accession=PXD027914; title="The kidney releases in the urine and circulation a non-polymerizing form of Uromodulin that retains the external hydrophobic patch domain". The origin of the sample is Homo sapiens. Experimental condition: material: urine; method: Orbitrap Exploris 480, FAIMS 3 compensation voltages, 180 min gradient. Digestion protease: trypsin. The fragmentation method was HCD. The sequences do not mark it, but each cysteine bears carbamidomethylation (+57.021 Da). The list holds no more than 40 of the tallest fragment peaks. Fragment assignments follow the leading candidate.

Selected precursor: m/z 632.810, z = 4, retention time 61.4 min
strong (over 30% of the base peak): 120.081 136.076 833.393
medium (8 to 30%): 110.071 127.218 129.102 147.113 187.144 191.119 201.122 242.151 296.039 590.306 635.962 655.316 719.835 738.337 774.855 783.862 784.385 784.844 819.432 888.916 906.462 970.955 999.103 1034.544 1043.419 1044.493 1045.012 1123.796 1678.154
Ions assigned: 819.43: y7 | 906.46: y8 +S | 1034.54: y9 +K | 655.32: y11^2+ +CN(deam) | 719.84: y12^2+ +E | 783.86: y13^2+ +Q | 833.39: y14^2+ +V | 970.96: y16^2+ +FQ | 1044.49: y17^2+ +F | 242.15: b3 +AGL | 774.86: y13-H2O^2+ | 888.92: y15-NH3^2+ | 120.08: immonium F
Candidate: AGLQAFFQVQECN(deam)KSSSKDNIR
Est. probability: 0.90
PTMs: deamidation on N13
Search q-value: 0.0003
Source protein: Ceruloplasmin (CP, P00450)
Protein's organism: Homo sapiens
Observed mass: 2527.211 Da